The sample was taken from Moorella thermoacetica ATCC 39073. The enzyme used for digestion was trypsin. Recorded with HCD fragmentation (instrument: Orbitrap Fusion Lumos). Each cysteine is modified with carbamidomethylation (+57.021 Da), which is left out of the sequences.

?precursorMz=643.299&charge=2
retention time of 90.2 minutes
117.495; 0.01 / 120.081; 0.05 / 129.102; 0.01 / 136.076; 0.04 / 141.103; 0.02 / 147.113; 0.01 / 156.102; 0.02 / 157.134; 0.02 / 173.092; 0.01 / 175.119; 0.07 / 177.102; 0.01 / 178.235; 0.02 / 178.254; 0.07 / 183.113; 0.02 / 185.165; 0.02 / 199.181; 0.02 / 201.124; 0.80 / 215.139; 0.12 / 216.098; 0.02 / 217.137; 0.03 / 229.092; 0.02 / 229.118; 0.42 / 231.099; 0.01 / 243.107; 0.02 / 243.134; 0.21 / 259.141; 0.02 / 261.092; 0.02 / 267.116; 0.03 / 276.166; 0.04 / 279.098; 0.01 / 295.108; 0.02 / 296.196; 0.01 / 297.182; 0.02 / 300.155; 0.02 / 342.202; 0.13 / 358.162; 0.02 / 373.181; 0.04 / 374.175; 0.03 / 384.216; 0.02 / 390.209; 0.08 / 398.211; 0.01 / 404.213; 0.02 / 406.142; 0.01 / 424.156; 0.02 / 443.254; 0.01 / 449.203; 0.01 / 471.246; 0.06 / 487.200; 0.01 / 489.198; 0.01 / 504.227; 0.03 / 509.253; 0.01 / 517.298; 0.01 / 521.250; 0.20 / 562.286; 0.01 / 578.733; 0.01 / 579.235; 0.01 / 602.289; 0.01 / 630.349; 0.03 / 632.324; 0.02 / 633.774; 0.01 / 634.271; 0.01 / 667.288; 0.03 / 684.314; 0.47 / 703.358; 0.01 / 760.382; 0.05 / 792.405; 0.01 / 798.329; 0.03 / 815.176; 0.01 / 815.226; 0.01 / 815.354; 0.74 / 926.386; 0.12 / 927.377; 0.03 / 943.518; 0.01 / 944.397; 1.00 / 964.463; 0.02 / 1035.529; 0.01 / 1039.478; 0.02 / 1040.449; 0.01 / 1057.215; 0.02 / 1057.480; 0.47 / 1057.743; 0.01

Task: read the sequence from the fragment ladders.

Precursor neutral mass is 1284.583 Da (m/z 643.299, charge state 2+).

y series | from C-terminus | start H2O + H+ (19.018):
y1 175.119: +156.101 = R
y2 276.166: +101.047 = T
y3 390.209: +114.043 = N
y4 521.250: +131.041 = M
y5 684.314: +163.064 = Y
y6 815.354: +131.040 = M
y7 944.397: +129.043 = E
y8 1057.480: +113.083 = L/I
Mass difference, last y ion to MH+: 228.11 = a gap consistent with D + L/I, or E + V, or M + P

Stepping through the b ions from the N-terminus, beginning from a proton (1.007):
b2 229.118: +228.111 = a gap consistent with D + L/I, or E + V, or M + P
b3 342.202: +113.084 = L/I
b4 471.246: +129.044 = E
b5 602.289: +131.043 = M

Sequence with mass gaps: [228.111]LEMYMNTR. L = Leu or Ile.

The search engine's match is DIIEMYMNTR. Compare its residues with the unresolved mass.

DI accounts for the 228.111 gap (calc. 228.111).
The peptide's calculated mass is 1284.584 Da.

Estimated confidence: 99%
Labelled peaks: 136.076 [Imm-Y], 175.119 [y1], 201.124 [a2], 215.139 [int(IE-CO)], 216.098 [int(NT)], 229.118 [b2], 243.134 [int(IE)], 259.141 [y2-NH3], 261.092 [int(EM)], 276.166 [y2], 342.202 [b3], 373.181 [y3-NH3], 374.175 [int(IEM)], 390.209 [y3], 406.142 [int(EMY-H2O)], 424.156 [int(EMY)], 471.246 [b4], 504.227 [y4-NH3], 521.250 [y4], 602.289 [b5], 667.288 [y5-NH3], 684.314 [y5], 798.329 [y6-NH3], 815.354 [y6], 926.386 [y7-H2O], 927.377 [y7-NH3], 944.397 [y7], 1039.478 [y8-H2O], 1040.449 [y8-NH3], 1057.480 [y8]